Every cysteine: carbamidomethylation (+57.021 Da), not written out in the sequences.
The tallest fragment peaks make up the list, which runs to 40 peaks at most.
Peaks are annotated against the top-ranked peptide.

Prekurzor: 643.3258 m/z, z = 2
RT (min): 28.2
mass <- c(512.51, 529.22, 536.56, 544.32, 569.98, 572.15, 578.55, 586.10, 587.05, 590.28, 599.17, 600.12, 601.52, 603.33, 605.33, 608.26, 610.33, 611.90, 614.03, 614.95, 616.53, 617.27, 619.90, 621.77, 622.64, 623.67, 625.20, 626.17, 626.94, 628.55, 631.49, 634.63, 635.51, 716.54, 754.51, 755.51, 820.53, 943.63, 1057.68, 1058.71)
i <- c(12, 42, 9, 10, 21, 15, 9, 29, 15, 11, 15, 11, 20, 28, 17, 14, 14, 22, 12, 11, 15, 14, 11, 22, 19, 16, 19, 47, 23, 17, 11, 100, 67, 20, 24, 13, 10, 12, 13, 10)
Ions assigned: 529.22 is y8++, 586.10 is y9++, 601.52 is y4, 634.63 is prec-H2O++, 716.54 is y5, 943.63 is y7, 1057.68 is y8, 1058.71 is y8 isotope
Rank 1: DINNIDYYKK
Certainty: very strong, 99%
Molecular formula: C58H88N14O19
Calculated mass: 1284.6350 Da
Bond coverage: 5 of 9
Precursor neutral mass: 1284.637 Da
Order not shown by the fragments: N4-I5, Y7-K10

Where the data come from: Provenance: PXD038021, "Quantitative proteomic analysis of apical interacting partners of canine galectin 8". Sample source (organism): Canis lupus familiaris. Sample conditions: treatment: GST-galectin 8 pull-down; extract: apical biotinylation and two-step affinity purification. Enzyme used for proteolysis: trypsin. Mass spectrometer LTQ Orbitrap Elite, fragmentation CID. Low-resolution MS/MS; allow 0.5 m/z on fragment masses.